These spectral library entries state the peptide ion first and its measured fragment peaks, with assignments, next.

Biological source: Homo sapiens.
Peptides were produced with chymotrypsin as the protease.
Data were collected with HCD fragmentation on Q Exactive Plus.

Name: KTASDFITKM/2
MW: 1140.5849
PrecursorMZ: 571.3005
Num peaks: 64
101.108 3 a1
102.055 2
104.053 3 imm. M
110.072 5
115.087 2
120.081 4 imm. F
129.102 100
136.076 2
143.081 2
147.113 2
150.058 3 y1
173.092 2 internal TA
173.129 2
185.128 3
186.123 2
208.046 2
210.025 5
212.139 5 b2-H2O
213.123 2 b2-NH3
230.150 25 b2
240.133 1
242.150 2
261.125 2 y2-NH3
278.153 15 y2
350.131 2 internal SDF
375.148 1 internal TASD
379.201 8 y3
393.173 2
421.171 3 internal ASDF
492.283 3 y4
503.245 4 b5
504.203 3
505.774 3
513.793 3
522.218 3
534.256 3
543.320 2
553.289 2
562.296 5 precursor-H2O++
562.788 8 precursor-NH3++
617.293 3
622.305 2
632.307 2 b6-H2O
635.301 3
639.350 4 y5
650.315 4 b6
651.305 2
735.404 4 a7
745.390 4 b7-H2O
746.376 2 b7-NH3
755.377 1
763.399 11 b7
836.421 2
841.404 3 y7
846.435 6 b8-H2O
847.404 3
864.444 10 b8
881.455 2
899.537 1
912.445 8 y8
992.504 2
995.484 2 y9-H2O
1013.495 11 y9
1014.461 5
Assignment confidence: 0.99

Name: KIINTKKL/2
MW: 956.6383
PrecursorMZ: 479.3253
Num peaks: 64
101.108 5 a1
110.072 2
129.102 100
132.102 2 y1
147.113 2
157.097 1
197.165 16
199.180 1 internal II-CO
205.100 1
212.139 3 internal TK-H2O
214.191 3 a2
216.097 2 internal NT
224.175 3 b2-H2O
225.159 5 b2-NH3
227.175 1 internal II
228.134 2 internal IN
230.150 10 internal TK
242.186 6 b2
243.170 3 y2-NH3
257.197 3 internal KK
260.196 16 y2
326.181 4 internal NTK-H2O
327.164 2
327.274 2 a3
329.181 5 internal INT
337.258 2 b3-H2O
341.218 2 b6-NH3++
344.192 4 internal NTK
355.270 3 b3
358.244 2 internal TKK
388.291 3 y3
388.747 2
404.774 1 b7-H2O++
405.266 5 b7-NH3++
413.778 13 b7++
422.244 2
422.784 8
439.266 4
440.250 2
442.266 3 internal IINT
452.287 3 b4-NH3
457.274 2 internal INTK
461.806 1
462.302 2
470.323 3 precursor-H2O++
470.814 14 precursor-NH3++
472.286 2 internal NTKK
489.339 4 y4
535.314 2
552.350 2 b5-H2O
553.335 3 b5-NH3
567.361 1
570.361 4 b5
585.371 10 y5-H2O
586.367 3
603.382 9 y5
663.409 1
680.445 2 b6-H2O
681.431 3 b6-NH3
698.455 16 b6
716.465 30 y6
811.534 1 y7-H2O
829.549 12 y7
844.560 2
Assignment confidence: 0.99

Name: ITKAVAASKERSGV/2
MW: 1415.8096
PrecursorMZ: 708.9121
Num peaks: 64
100.499 5
111.507 3
119.400 3
129.102 61
142.123 3
155.118 5
187.144 13 a2
212.140 4 internal TK-H2O
215.140 12 b2
230.150 21 internal TK
299.208 8 internal KAV
301.188 3 internal TKA
311.173 4
325.223 3 b3-H2O
327.204 2
343.235 12 b3
370.247 6 internal KAVA
386.277 2 a4
396.261 21 b4-H2O
400.258 3 internal TKAV
410.241 4
414.271 38 b4
418.241 10 y4
428.250 4
441.289 2
471.289 4
481.275 2
485.345 5 a5
495.329 6 b5-H2O
499.287 2
502.282 5 y10++
513.339 19 b5
537.798 11 y11++
547.283 8 y5
552.314 2
566.370 3 b6-H2O
578.346 4 b11++
584.380 10 b6
592.835 4
601.847 64 y12++
601.946 3
622.364 2
643.361 3 y13-H2O++
650.369 3 b13++
652.372 36 y13++
655.420 7 b7
659.376 10
659.886 4
675.381 11 y6
676.370 2
686.898 3
699.908 17 precursor-H2O++
742.446 3 b8
762.411 33 y7
833.448 52 y8
886.476 3 y9-H2O
887.449 2
904.485 100 y9
999.591 3 b10
1003.553 57 y10
1074.591 58 y11
1202.689 13 y12
1203.678 4
1303.733 2 y13
Assignment confidence: 0.99

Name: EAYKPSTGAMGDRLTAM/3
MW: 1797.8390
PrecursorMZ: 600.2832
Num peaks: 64
101.071 8
102.055 13 a1
104.053 44 imm. M
110.071 25
115.086 8
120.081 36
129.102 100
133.032 13
134.993 6
136.076 37 imm. Y
150.058 55 y1
155.081 6
157.133 10
159.092 11
166.086 14
173.092 20 a2
173.129 8
178.053 6
182.081 9
185.092 7
185.128 6
187.144 9
199.180 39
200.139 8
201.087 8 b2
210.024 24
216.098 11
221.094 17 y2
227.175 18
229.154 10
279.133 14
287.116 8
292.163 13
471.232 9
542.292 11
586.332 6
590.827 17
591.338 11
596.069 15
596.314 10
596.559 10
618.303 7
627.254 22
635.322 12
652.332 6
690.259 10
706.351 9 y6
737.865 7
745.366 9 y7-H2O
758.291 22
763.375 70 y7
780.872 10 b15-H2O++
790.370 6
799.397 6
816.391 18 b8-H2O
817.384 6
834.397 8 b8
849.908 6
887.422 9 b9-H2O
894.413 28 y8
905.432 9 b9
973.381 31
1158.536 10
1307.595 7 y13
Assignment confidence: 0.99